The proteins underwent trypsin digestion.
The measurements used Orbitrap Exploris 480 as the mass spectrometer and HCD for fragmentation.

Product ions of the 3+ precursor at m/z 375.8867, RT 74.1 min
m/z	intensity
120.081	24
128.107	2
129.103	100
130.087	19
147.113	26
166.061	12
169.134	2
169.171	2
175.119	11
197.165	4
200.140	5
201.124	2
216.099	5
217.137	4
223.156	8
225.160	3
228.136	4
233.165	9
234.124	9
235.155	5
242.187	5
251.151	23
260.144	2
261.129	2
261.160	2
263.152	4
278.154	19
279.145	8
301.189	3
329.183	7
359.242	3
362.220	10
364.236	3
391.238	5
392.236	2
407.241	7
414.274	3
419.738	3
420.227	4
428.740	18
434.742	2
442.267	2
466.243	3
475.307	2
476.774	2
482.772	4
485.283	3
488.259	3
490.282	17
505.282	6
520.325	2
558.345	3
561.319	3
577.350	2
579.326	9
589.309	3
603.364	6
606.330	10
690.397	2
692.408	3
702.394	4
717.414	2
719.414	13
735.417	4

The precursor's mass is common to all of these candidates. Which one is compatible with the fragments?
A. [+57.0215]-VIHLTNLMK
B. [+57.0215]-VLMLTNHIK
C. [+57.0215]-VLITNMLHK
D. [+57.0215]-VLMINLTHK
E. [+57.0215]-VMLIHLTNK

Option A: [+57.0215]-VIHLTNLMK. Count the b and y ions that match: 11 for A, 4 for B, 4 for C, 4 for D and 4 for E.

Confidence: 90%
Labelled peaks: 129.103 (a1) | 147.113 (y1) | 251.151 (IH internal) | 130.087 (y1-NH3) | 278.154 (y2) | 428.740 (y7++) | 719.414 (y6) | 606.330 (y5) | 223.156 (IH-CO internal) | 407.241 (b3) | 329.183 (LTN internal) | 603.364 (b5-H2O) | 505.282 (y4) | 391.238 (y3) | 216.099 (TN internal) | 200.140 (NL-CO internal) | 242.187 (a2) | 420.227 (y7-NH3++) | 735.417 (b6) | 228.136 (NL internal) | 702.394 (y6-NH3) | 589.309 (y5-NH3) | 466.243 (HLTN internal) | 419.738 (y7-H2O++) | 488.259 (y4-NH3) | 485.283 (y8++) | 364.236 (IHL internal) | 476.774 (y8-NH3++) | 520.325 (b4) | 260.144 (y2-H2O) | 261.129 (y2-NH3) | 442.267 (LTNL internal)